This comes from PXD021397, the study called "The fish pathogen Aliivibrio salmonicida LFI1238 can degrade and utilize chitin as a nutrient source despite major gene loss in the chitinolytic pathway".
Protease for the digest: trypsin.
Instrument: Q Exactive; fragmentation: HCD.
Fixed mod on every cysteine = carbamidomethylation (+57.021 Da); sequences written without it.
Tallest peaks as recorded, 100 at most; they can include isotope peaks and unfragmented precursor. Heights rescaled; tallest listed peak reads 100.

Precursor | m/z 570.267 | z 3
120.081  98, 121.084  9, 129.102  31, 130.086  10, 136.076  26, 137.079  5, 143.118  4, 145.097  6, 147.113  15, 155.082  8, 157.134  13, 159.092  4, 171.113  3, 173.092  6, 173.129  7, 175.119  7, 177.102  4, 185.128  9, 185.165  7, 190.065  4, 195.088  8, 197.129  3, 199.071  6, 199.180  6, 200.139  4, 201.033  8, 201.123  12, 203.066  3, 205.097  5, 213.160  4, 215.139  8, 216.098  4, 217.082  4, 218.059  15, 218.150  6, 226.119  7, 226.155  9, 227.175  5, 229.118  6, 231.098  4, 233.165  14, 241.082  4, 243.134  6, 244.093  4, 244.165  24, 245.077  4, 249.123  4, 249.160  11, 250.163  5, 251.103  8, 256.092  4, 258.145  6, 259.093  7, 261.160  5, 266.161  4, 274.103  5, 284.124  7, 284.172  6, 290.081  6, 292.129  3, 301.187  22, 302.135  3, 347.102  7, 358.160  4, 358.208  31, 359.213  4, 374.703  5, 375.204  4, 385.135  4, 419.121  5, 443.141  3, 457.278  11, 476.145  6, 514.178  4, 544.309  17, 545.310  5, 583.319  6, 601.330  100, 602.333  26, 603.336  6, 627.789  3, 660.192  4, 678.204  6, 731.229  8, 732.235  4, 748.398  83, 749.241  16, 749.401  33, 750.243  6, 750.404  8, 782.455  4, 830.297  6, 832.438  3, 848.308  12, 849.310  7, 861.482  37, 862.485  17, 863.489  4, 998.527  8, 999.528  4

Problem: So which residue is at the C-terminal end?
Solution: It is lysine (K).

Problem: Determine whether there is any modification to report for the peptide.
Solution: No, there is none to report.

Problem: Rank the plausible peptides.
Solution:
- GCEESDAVLFGSVGGPK	confident, 99%

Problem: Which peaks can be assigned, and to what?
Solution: immonium F (120.081), immonium F+i (121.084), y1-H2O (129.102), y1-NH3 (130.086), AV-CO internal (143.118), y1 (147.113), GP internal (155.082), AV internal (171.113), FG-CO internal (177.102), VL-CO internal (185.165), a2 (190.065), ES-H2O internal (199.071), SD internal (203.066), FG internal (205.097), VL internal (213.160), ES internal (217.082), b2 (218.059), y2-H2O (226.155), EE-CO internal (231.098), LF-CO internal (233.165), EE-H2O internal (241.082), y2 (244.165), SDA-H2O internal (256.092), EE internal (259.093), LF internal (261.160), SDA internal (274.103), CE internal (290.081), FGS internal (292.129), y3 (301.187), b3 (347.102), y4 (358.208), y4+i (359.213), y8^2 (374.703), y8^2+i (375.204), CEE internal (419.121), y5 (457.278), b4 (476.145), y6 (544.309), y6+i (545.310), y7-H2O (583.319), y7 (601.330), y7+i (602.333), y7+2i (603.336), b6-H2O (660.192), b6 (678.204), b7-H2O (731.229), b7-H2O+i (732.235), y8 (748.398), b7 (749.241), y8+i (749.401), b7+i (750.243), y8+2i (750.404), b8-H2O (830.297), b8 (848.308), b8+i (849.310), y9 (861.482), y9+i (862.485), y9+2i (863.489)